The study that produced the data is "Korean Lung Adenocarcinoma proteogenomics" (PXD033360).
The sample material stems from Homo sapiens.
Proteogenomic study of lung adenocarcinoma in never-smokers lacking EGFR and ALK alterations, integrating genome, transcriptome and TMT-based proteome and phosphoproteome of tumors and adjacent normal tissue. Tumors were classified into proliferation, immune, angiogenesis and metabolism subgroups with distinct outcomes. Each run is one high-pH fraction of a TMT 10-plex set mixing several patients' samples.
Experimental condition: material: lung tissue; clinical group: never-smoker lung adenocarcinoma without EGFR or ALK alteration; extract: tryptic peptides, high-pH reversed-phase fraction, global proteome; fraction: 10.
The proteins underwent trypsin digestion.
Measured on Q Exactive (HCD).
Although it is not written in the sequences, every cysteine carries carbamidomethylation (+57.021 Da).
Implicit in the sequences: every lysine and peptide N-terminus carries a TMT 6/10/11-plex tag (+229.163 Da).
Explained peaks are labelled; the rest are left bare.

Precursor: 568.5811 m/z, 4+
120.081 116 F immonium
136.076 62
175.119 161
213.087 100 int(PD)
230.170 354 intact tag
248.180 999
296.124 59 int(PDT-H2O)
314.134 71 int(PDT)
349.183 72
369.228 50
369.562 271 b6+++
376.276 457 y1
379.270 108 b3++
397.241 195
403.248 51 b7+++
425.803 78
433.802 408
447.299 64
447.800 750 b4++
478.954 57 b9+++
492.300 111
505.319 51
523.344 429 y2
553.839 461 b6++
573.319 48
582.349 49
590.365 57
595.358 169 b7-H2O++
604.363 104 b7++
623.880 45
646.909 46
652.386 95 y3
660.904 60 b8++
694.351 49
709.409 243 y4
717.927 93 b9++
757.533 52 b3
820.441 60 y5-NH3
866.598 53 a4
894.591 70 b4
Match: KLGHPDTLNQGEFK (prob. 0.99)
Modifications: only the fixed ones
Chemical formula: C94[13C]12H170N23[15N]3O28
Theoretical neutral mass: 2270.2992 Da
Intensity explained: 63%
Cleavages seen: 10 of 13
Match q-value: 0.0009
From protein: Protein S100-A9 (S100A9, P06702)
Organism: Homo sapiens
Peptide ends: one end was not made by the enzyme
Residues the ladder does not order: K1-G3, P5-D6